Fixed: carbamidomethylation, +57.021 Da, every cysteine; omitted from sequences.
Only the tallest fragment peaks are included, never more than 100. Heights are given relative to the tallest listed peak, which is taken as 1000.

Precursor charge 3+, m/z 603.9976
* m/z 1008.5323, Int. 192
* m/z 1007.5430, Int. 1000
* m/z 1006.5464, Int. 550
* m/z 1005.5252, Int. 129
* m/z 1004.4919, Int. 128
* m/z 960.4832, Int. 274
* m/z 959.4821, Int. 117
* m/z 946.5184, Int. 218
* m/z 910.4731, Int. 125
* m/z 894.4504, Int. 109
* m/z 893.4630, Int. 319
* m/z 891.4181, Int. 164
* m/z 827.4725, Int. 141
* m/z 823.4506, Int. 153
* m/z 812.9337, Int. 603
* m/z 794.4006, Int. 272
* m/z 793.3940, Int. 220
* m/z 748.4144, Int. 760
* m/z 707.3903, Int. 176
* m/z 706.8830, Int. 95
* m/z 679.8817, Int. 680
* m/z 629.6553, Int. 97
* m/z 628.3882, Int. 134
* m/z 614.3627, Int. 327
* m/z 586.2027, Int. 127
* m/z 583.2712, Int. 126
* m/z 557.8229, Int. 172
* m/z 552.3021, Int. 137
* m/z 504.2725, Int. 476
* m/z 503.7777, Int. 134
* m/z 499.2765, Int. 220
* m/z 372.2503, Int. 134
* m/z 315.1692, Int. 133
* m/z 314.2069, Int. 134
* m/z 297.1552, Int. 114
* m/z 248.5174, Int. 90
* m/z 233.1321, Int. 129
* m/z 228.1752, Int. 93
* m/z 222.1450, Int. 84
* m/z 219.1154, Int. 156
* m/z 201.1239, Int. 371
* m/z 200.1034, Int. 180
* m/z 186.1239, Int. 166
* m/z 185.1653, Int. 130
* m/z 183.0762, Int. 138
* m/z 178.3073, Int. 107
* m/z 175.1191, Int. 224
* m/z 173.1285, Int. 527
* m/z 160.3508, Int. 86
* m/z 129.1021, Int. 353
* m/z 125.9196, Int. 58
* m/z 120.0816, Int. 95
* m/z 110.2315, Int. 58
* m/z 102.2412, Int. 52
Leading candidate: GKEHMIQNEVSILRR (0.99)
Calculated mass: 1808.9679 Da
Precursor mass error: +1.7 ppm
Explained intensity: 32%
Observed mass: 1808.971 Da
Order not shown by the fragments: G1-K2, Q7-E9, V10-R14
Peaks accounted for:
  175.1191 y1
  186.1239 b2
  297.1552 b3-H2O
  314.2069 int SIL
  315.1692 b3
  372.2503 y6²⁺
  499.2765 y12³⁺
  557.8229 y9²⁺
  583.2712 b5
  614.3627 y10²⁺
  679.8817 y11²⁺
  748.4144 y12²⁺
  812.9337 y13²⁺

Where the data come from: Source species: Homo sapiens. Sample conditions: strain: HEK293T; material: cell lysate immunoprecipitate; genotype: Flag-DCLK1 overexpression; extract: co-immunoprecipitation. Digestion was done with trypsin. MS/MS on Q Exactive Plus, fragmentation by HCD.